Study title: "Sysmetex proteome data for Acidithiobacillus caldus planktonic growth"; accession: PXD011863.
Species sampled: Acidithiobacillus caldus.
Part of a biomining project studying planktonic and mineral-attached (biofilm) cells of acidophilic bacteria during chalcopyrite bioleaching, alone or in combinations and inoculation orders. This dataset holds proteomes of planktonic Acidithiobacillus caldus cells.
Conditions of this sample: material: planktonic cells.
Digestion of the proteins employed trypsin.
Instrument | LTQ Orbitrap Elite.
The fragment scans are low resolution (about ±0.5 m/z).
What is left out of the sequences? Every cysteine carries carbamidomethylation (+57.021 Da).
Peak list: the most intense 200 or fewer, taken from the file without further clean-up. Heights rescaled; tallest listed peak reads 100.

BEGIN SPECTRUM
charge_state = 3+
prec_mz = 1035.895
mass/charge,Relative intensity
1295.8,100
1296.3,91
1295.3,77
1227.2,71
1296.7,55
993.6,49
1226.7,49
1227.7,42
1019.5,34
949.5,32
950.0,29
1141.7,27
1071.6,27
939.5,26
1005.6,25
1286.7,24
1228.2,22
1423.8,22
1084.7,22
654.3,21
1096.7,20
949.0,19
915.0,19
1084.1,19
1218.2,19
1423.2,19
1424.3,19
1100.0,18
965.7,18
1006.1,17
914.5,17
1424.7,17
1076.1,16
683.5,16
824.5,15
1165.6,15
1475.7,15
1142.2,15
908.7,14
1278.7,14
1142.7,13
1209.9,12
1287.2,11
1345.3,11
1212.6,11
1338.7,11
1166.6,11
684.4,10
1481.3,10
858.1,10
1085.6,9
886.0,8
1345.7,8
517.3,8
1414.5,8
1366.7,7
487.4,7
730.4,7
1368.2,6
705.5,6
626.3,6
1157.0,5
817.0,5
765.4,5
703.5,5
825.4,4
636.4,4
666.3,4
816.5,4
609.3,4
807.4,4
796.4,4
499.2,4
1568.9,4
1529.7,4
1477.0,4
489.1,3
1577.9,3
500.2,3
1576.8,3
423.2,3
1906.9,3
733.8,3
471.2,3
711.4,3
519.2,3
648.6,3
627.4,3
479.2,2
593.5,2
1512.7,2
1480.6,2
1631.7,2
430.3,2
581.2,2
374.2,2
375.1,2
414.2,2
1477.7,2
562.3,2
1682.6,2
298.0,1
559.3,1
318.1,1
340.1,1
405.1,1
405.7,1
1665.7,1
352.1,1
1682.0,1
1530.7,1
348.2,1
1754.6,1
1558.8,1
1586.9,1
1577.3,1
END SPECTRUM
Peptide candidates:
#1 MASQVHGIDIILGGHTHEIMGPKPVLINK, 0.99
Modified residues: none
Chemical formula: C138H229N39O38S2
Share of listed intensity explained: 37%
Cleavages seen: 19 of 28
Stretches of unproven order: M1-V5, G14-H15, P22-K23, P24-V25, N28-K29
Peak annotations:
487.4 y4+
499.2 b5-H2O+
517.3 b5+
626.3 a6+
636.4 b6-H2O+
654.3 b6+
666.3 y6-NH3+
683.5 y6+
711.4 b7+
765.4 b15++
796.4 a8+
824.5 b8+
825.4 b8+ isotope
886.0 y16++
908.7 y8+
915.0 y17++
939.5 b9+
949.0 b18++
965.7 y9+
1005.6 b19++
1084.1 y20++
1096.7 y10+
1100.0 b21++
1141.7 y21++
1165.6 b11+
1166.6 b11+ isotope
1209.9 y11+
1226.7 y23++
1278.7 b12+
1295.3 y24++
1338.7 y12+
1366.7 b26++
1423.8 b27++
1475.7 y13+
1512.7 b15-NH3+
1529.7 b15+
1530.7 b15+ isotope
1576.8 y14+